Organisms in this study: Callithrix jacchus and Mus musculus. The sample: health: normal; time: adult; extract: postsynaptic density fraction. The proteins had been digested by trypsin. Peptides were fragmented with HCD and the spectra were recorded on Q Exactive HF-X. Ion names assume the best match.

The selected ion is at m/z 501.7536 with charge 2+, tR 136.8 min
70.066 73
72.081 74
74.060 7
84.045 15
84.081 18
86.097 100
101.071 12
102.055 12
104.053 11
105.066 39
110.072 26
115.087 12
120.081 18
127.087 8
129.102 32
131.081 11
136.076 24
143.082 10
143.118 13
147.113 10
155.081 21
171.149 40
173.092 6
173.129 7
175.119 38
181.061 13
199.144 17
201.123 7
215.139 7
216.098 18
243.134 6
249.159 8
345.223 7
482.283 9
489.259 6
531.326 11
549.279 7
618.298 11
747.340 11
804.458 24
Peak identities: y1 +R at 175.12 | y3 +WQ at 489.26 | y4 +E at 618.30 | y5 +E at 747.34 | b2 +AA at 143.08 | a2 at 115.09 | imm E-18 at 84.05 | imm L/I at 86.10 | imm Q at 101.07 | imm E at 102.06
Shortlist:
  AALEEWQR 99%
Modified residues: none | Calculated monoisotopic mass: 1001.4930 Da | Mass error: -0.4 ppm | From protein: MAP7 domain containing 1 (MAP7D1, A0A5F4W0Y0) | Residues whose order the peaks leave open: W6-Q7